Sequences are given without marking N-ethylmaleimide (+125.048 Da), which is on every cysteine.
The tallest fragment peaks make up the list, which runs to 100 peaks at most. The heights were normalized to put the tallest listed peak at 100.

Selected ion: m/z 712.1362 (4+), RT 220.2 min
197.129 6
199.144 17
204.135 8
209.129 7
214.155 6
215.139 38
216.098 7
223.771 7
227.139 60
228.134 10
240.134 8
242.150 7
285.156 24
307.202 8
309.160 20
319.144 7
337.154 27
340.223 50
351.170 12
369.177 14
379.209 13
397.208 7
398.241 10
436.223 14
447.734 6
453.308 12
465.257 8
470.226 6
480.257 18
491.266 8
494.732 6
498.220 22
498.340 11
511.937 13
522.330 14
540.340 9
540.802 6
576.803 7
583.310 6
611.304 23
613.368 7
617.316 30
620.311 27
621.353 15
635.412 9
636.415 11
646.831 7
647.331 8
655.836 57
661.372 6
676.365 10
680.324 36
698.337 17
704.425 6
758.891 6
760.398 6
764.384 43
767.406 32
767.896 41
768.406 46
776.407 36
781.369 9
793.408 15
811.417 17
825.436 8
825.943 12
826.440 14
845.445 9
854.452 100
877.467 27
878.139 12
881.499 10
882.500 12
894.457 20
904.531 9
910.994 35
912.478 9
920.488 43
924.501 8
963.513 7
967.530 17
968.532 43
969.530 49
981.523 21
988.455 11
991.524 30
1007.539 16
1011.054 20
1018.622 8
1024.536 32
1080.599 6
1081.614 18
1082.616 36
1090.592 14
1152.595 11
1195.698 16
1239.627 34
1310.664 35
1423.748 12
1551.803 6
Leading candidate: ITPAAEELSLLGVQLASQFLFHTGFR
Estimated confidence: very high, 99%
Modifications: none
Formula: C132H205N33O37
Monoisotopic mass: 2844.5174 Da
Share of listed intensity explained: 49%
From protein: Probable ubiquitin carboxyl-terminal hydrolase FAF (faf, P55824)
Organism: Drosophila melanogaster
Ion assignments:
197.13	b2-18
214.16	internal QL-28
215.14	b2
216.10	internal SQ
228.13	internal VQ
240.13	internal PAA
242.15	internal QL
285.16	internal GVQ
309.16	y5^2
369.18	internal PAAE
379.21	y3
398.24	internal LGVQ
480.26	y4
498.22	internal PAAEE
576.80	y9^2
583.31	b6
611.30	internal PAAEEL
617.32	y5
646.83	y11-18^2
647.33	y11-18^2 M+1
655.84	y11^2
764.38	y6
767.41	y13-18^2
767.90	y13-17^2
776.41	y13^2
825.44	b8
825.94	y14^2
826.44	y14^2 M+1
845.45	y23^3
854.45	y15^2
877.47	y7
894.46	b9-18
910.99	y16^2
967.53	y17^2
1007.54	b10-18
1011.05	y18^2
1024.54	y8
1152.60	y9
1239.63	y10
1310.66	y11
1423.75	y12
1551.80	y13

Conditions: Organism of origin: Drosophila melanogaster. Recorded for this sample: strain: S2R+; material: cells; genotype: control knockdown (lacZ dsRNA). Proteins were digested with trypsin. Mass spectrometer Q Exactive Plus, fragmentation HCD.